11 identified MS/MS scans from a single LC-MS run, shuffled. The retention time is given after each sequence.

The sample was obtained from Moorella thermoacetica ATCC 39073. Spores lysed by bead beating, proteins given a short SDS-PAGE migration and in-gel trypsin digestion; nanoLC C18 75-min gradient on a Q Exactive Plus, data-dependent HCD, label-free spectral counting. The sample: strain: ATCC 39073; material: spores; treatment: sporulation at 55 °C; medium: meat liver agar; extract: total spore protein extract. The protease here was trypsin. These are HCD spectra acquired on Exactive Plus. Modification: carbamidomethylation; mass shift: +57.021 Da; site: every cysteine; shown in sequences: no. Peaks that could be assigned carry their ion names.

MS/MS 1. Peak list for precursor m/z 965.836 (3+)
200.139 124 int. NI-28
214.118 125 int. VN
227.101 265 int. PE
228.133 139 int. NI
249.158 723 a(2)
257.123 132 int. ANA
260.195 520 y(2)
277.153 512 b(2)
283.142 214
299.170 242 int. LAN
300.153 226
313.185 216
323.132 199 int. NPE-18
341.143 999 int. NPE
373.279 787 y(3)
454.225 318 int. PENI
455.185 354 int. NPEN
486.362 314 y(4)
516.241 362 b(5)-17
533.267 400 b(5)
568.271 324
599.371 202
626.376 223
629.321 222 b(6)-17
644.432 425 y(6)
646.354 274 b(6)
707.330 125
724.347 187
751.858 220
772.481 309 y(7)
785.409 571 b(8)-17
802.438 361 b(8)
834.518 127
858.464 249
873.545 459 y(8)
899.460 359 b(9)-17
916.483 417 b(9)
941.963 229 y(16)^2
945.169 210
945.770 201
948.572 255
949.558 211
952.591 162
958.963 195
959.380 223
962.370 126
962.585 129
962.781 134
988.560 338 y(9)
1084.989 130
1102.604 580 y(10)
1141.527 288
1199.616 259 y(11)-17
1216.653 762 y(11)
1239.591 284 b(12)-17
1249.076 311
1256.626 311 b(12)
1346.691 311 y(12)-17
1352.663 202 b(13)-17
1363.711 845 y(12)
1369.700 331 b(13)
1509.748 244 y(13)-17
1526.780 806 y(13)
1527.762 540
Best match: YLANALGVNPENIYFNNDTQSAILLK, probability 99%
Recorded at 76.1 min

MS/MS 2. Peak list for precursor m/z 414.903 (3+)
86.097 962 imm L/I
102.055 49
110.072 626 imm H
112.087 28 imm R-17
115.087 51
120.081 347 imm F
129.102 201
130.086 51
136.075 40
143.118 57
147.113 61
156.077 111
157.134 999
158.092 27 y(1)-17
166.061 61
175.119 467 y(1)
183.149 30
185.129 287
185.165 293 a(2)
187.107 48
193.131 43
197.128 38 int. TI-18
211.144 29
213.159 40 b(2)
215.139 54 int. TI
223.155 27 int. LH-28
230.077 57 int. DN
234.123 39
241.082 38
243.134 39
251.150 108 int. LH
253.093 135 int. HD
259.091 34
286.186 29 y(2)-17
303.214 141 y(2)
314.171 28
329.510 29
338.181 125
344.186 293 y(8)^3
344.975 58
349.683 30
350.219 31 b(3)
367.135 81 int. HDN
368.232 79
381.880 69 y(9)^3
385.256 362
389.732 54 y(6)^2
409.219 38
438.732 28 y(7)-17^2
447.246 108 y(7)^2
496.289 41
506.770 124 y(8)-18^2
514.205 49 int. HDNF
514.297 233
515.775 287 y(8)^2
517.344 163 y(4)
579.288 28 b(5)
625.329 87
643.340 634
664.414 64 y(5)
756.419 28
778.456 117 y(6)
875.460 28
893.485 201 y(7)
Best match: VLHDNFTIKR, probability 99%
Another precursor seems to contribute: ALEEPLR/2 at m/z 414.24, with b(2) at 185.129; b(3) at 314.171; y(3) at 385.256; y(4) at 514.297; y(5) at 643.340
Recorded at 28.5 min

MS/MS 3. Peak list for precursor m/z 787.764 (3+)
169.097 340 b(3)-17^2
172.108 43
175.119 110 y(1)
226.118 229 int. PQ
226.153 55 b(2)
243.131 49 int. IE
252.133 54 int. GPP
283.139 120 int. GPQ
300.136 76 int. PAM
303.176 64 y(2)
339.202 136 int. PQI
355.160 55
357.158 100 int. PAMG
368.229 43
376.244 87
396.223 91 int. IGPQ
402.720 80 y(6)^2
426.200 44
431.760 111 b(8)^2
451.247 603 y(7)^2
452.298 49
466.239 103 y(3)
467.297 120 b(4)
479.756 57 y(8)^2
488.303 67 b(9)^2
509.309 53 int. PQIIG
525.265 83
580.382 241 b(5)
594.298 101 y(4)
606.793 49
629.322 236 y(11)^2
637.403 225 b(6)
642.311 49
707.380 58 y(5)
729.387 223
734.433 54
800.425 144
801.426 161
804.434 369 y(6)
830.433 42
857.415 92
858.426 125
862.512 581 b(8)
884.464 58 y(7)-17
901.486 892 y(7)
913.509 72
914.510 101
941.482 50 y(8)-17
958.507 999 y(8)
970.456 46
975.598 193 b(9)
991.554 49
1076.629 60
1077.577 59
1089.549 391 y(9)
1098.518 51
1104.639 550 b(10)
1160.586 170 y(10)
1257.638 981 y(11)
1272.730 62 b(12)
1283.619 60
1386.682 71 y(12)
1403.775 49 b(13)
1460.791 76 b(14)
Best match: KPQIIGPQIEPAMGPPLQYQR, probability 99%
Recorded at 54.6 min

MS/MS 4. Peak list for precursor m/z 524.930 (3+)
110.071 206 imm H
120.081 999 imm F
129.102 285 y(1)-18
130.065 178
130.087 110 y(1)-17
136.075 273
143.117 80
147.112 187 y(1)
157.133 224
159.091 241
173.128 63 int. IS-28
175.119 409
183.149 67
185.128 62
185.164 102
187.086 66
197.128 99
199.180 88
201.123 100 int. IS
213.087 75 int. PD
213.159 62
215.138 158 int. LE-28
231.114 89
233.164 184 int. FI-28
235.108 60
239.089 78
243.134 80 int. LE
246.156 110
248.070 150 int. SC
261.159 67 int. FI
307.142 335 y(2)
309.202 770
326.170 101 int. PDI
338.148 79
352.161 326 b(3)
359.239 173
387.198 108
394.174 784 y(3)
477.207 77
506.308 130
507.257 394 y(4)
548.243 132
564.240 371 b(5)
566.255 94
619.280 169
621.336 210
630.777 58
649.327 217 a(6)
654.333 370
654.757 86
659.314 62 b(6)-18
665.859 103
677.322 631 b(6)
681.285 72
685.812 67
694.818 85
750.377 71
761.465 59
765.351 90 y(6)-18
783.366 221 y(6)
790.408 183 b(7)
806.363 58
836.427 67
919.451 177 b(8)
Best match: VDHPDILEFISCK, probability 99%
Recorded at 63.8 min

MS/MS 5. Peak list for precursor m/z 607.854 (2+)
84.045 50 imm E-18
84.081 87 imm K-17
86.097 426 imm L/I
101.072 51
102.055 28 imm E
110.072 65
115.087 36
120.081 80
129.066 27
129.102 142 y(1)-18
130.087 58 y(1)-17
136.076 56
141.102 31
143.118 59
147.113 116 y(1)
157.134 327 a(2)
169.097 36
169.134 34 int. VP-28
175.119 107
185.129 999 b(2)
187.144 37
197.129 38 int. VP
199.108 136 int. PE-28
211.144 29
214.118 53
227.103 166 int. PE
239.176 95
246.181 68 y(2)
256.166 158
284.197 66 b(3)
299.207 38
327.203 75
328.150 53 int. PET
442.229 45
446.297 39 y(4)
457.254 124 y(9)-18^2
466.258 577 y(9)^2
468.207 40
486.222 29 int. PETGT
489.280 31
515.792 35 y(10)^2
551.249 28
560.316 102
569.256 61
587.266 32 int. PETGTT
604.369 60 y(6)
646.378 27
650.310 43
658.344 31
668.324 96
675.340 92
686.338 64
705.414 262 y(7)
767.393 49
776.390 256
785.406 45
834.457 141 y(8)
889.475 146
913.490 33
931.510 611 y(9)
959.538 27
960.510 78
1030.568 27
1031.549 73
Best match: LAVPETGTTVVK, probability 99%
Another precursor seems to contribute: LAAALTDAAATAR/2 at m/z 608.34, with y(1) at 175.119; b(3) at 256.166; b(4) at 327.203; y(5) at 489.280; y(6) at 560.316; y(7) at 675.340; y(8) at 776.390; y(9) at 889.475; y(10) at 960.510; y(11) at 1031.549
Recorded at 37.8 min

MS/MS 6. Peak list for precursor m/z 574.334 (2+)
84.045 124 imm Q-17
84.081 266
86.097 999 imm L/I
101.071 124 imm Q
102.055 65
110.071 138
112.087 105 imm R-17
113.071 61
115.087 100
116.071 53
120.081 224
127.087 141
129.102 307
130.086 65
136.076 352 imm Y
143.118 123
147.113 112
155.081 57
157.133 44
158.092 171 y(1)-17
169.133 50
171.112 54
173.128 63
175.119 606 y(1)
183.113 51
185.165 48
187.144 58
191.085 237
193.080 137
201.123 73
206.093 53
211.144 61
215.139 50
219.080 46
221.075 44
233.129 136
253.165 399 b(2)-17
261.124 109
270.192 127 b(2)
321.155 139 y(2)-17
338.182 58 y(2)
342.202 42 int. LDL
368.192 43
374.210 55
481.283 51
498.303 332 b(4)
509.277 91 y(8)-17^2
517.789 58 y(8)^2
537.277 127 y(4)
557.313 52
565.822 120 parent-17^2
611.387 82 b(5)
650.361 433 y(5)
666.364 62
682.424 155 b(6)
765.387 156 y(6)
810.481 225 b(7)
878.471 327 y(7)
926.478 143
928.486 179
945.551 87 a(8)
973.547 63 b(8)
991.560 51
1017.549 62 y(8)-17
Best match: LRLDLAQYR, probability 99%
Recorded at 45.9 min

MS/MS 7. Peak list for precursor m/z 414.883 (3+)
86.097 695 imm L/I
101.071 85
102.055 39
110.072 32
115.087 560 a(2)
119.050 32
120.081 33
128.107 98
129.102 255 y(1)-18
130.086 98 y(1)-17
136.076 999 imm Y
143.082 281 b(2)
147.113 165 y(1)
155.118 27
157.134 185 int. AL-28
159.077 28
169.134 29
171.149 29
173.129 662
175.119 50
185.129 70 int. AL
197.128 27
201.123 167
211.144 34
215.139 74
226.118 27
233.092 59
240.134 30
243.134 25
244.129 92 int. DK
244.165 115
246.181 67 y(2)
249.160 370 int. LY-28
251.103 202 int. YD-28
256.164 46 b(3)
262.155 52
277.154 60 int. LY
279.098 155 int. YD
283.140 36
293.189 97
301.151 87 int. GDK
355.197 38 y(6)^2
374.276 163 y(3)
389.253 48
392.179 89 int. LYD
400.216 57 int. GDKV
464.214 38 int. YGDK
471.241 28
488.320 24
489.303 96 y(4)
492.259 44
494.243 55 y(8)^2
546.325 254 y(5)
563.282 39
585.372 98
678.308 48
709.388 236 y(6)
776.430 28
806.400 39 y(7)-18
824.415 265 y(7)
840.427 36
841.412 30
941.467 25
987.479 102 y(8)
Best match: AALYDYGDKVK, probability 99%
Recorded at 31.5 min

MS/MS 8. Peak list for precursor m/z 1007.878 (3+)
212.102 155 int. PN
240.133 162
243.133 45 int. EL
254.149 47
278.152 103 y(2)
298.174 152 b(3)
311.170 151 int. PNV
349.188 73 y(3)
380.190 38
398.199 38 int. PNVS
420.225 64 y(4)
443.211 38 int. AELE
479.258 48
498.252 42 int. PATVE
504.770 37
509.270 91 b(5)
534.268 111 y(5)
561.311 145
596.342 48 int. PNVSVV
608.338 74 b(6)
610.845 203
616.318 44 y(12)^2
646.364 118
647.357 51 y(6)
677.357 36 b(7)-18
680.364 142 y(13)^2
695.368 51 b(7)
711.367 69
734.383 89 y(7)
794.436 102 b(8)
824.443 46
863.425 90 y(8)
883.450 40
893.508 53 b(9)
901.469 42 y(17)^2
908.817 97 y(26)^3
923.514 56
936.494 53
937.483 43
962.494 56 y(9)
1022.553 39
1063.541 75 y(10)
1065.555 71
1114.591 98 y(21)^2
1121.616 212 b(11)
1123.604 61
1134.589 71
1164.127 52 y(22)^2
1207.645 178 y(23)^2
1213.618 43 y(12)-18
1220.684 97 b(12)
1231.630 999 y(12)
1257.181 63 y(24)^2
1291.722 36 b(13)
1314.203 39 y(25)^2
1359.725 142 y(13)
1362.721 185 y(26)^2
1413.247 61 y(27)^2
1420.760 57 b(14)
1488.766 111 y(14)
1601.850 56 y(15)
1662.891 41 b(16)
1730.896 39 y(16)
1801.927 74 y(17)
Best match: VPTPNVSVVDLVAELEKPATVESINAAMK, probability 95%
Recorded at 83.4 min

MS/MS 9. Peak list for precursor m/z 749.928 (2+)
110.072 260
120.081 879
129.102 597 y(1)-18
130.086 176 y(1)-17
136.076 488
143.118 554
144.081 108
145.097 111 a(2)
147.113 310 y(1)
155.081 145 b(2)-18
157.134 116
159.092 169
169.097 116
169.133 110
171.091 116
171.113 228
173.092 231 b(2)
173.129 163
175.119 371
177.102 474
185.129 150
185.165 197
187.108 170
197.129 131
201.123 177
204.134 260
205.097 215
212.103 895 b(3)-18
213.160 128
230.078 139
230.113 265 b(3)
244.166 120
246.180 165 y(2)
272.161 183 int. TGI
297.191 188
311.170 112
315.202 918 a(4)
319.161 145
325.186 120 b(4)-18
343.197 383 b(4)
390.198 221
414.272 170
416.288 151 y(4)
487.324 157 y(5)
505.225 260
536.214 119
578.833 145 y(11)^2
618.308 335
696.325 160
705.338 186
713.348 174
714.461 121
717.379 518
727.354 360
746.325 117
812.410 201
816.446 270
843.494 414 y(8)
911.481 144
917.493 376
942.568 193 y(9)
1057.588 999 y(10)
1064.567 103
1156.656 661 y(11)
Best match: ATGIVDVENLAAVVK, probability 99%
Recorded at 64.1 min

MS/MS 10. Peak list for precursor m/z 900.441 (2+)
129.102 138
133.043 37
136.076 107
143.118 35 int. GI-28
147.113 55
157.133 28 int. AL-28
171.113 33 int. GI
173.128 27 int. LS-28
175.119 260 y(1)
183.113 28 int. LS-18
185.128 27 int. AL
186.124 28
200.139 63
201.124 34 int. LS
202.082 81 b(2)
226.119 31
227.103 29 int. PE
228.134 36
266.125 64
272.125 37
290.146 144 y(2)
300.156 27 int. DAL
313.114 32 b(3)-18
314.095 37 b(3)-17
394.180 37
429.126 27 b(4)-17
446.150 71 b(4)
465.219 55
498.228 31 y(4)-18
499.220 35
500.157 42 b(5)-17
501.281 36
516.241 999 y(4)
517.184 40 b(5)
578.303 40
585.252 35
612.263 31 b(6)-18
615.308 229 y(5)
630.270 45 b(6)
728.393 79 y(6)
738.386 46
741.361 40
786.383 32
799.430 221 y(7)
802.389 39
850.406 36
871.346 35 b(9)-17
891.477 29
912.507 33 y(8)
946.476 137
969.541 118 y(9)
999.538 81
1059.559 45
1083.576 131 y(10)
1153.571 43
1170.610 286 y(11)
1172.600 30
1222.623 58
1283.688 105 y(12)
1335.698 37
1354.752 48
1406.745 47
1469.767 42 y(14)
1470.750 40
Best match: NSEDALSNGIALVPEDR, probability 99%
Recorded at 54.2 min

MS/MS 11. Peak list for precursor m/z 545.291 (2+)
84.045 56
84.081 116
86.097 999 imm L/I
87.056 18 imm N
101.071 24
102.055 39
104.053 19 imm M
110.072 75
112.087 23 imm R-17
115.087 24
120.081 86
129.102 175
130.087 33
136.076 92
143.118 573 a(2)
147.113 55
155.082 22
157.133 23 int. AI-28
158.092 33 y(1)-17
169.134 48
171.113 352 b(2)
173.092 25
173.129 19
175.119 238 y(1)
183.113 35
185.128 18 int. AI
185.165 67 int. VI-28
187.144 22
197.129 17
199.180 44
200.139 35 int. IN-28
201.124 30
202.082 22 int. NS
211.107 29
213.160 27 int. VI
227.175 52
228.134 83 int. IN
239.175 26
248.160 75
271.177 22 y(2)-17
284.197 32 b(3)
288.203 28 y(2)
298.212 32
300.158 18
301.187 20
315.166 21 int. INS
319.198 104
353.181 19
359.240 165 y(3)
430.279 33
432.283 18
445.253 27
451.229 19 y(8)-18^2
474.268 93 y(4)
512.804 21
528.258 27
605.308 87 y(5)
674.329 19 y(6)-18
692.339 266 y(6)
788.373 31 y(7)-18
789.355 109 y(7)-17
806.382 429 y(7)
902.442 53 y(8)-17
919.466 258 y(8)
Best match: AVINSMDAIR, probability 99%
Recorded at 40.1 min